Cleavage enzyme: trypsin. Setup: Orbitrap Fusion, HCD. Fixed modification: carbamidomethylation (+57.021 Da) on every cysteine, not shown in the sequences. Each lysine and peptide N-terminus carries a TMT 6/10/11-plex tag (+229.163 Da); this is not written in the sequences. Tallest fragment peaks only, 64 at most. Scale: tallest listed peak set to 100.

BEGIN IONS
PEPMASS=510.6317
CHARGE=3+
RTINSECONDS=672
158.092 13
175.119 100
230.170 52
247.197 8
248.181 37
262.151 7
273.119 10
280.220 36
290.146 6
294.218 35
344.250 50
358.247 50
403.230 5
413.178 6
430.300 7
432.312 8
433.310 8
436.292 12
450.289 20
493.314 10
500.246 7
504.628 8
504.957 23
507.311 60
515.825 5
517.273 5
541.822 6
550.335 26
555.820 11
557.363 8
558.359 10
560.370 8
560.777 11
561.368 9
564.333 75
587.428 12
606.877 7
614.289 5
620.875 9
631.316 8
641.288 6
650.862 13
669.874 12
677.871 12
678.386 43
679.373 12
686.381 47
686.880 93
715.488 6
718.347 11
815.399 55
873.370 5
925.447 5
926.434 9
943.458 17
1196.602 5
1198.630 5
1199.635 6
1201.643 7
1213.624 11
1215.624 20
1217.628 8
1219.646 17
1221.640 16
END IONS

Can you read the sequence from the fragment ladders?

Precursor neutral mass is 1528.873 Da (m/z 510.6317, charge state 3+).

Reading the y ions from the C-terminus, with water plus a proton (19.018) as the start:
y1 175.119: +156.101 = R
y2 290.146: +115.027 = D
y3 403.230: +113.084 = L/I
y4 517.273: +114.043 = N
y5 631.316: +114.043 = N
y6 718.347: +87.031 = S
y7 815.399: +97.052 = P
y8 943.458: +128.059 = Q
Subtract the last y ion from the whole peptide (MH+): 586.42 = K(+229.16) with the terminal +229.16

b series, N-terminal end first, starting from the mass of a proton (1.007):
b1 587.428: +586.421 = K(+229.16) with the terminal +229.16
b2 715.488: +128.060 = Q

The assignment is KQPSNNLDR, and calculation gives its mass as 1528.873 Da. These steps cannot tell L from I.

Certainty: secure
Fragment ions: y1 175.119, b6^2 564.333, b5^2 507.311, y7 815.399, intact tag 230.170, b2^2 358.247, b8^2 678.386, b1^2 294.218, parent-NH3^3 504.957, b4^2 450.289, y8 943.458, y1-NH3 158.092, b1 587.428, b8-NH3^2 669.874, b6-NH3^2 555.820, y6 718.347, y2-NH3 273.119, y8-NH3 926.434, b7^2 620.875, parent-H2O^3 504.628, y5 631.316, y4-NH3 500.246, internal PSNN 413.178, b2 715.488, internal PSNNLD 641.288, y2 290.146, y5-NH3 614.289, y4 517.273, y8-H2O 925.447, y3 403.230